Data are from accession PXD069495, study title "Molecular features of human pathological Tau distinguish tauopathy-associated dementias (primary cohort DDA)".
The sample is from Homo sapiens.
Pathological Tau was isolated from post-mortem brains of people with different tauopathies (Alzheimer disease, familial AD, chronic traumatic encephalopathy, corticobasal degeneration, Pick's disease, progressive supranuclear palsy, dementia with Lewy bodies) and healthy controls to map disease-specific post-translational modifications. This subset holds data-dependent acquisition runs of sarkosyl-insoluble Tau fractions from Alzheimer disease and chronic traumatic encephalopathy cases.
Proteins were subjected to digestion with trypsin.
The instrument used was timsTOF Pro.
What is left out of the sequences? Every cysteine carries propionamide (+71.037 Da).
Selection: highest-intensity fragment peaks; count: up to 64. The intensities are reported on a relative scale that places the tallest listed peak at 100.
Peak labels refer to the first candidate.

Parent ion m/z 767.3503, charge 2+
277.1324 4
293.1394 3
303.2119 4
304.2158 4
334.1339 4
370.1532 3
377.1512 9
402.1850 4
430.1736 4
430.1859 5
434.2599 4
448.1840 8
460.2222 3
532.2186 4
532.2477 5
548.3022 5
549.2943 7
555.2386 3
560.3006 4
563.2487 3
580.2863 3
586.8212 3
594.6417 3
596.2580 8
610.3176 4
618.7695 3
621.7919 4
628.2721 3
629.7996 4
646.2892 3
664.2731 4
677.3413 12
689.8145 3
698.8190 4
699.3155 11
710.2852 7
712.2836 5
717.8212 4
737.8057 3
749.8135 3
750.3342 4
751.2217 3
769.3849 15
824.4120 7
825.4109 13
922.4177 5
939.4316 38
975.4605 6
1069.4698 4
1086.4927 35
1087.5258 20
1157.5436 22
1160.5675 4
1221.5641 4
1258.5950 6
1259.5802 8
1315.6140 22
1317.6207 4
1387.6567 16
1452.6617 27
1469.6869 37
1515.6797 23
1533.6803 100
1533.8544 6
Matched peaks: 303.21: y2; 434.26: y3; 548.30: y4; 677.34: y5; 824.41: y6; 939.43: y7; 1086.49: y8; 1157.54: y9; 1258.60: y10; 629.80: y10^2+; 1315.61: y11; 377.15: b4; 448.18: b5; 710.29: b7; 922.42: y7-17; 1069.47: y8-17; 430.17: b5-18; 646.29: b7-64; 1533.68: prec
Best hit: M[Oxidation]AGTAFDFENMKR [99%]
Elemental formula: C65H100N18O21S2; Monoisotopic mass: 1532.6752 Da; Intensity explained: 48%; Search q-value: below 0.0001; Source protein: Rab GDP dissociation inhibitor alpha (GDI1, P31150); Neutral mass: 1532.686 Da; Order taken from the database: M1-A2, K12-R13